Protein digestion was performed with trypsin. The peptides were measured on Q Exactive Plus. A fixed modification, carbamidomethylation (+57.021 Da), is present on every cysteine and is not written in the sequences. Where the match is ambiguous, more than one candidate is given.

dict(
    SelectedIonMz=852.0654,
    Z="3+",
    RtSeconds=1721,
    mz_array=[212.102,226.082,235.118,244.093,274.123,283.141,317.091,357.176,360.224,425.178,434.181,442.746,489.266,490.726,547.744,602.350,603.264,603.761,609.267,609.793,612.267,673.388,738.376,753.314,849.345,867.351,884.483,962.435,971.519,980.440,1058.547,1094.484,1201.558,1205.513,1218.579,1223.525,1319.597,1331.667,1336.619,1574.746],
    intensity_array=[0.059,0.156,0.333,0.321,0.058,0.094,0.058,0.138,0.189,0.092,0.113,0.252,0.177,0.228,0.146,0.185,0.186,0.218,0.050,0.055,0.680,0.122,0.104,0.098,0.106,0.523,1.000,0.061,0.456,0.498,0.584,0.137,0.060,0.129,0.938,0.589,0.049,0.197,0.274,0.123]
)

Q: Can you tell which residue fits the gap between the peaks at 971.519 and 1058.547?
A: The gap amounts to 87.028; the matching residue is serine (S) at residue mass 87.032.

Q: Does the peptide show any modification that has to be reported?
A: None.

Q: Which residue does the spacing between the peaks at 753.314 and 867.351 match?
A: With a residue mass of 114.043, asparagine (N) matches the gap of 114.037.

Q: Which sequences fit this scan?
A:
1. HPSATDGSNINEICSSPNALENVK	near certain

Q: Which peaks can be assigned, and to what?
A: 360.224 [y3]; 489.266 [y4]; 602.350 [y5]; 673.388 [y6]; 884.483 [y8]; 442.746 [y8++]; 971.519 [y9]; 1058.547 [y10]; 1218.579 [y11]; 609.793 [y11++]; 1331.667 [y12]; 1574.746 [y14]; 235.118 [b2]; 609.267 [b6]; 753.314 [b8]; 867.351 [b9]; 434.181 [b9++]; 980.440 [b10]; 490.726 [b10++]; 1094.484 [b11]; 547.744 [b11++]; 1223.525 [b12]; 612.267 [b12++]; 1336.619 [b13]; 1201.558 [y11-NH3]; 849.345 [b9-H2O]; 425.178 [b9-H2O++]; 962.435 [b10-H2O]; 1205.513 [b12-H2O]; 603.264 [b12-H2O++]; 603.761 [b12-NH3++]; 1319.597 [b13-NH3]; 212.102 [internal PN]; 226.082 [internal NE-H2O]; 244.093 [internal NE]; 274.123 [internal IC]; 283.141 [internal PNA]; 357.176 [internal INE]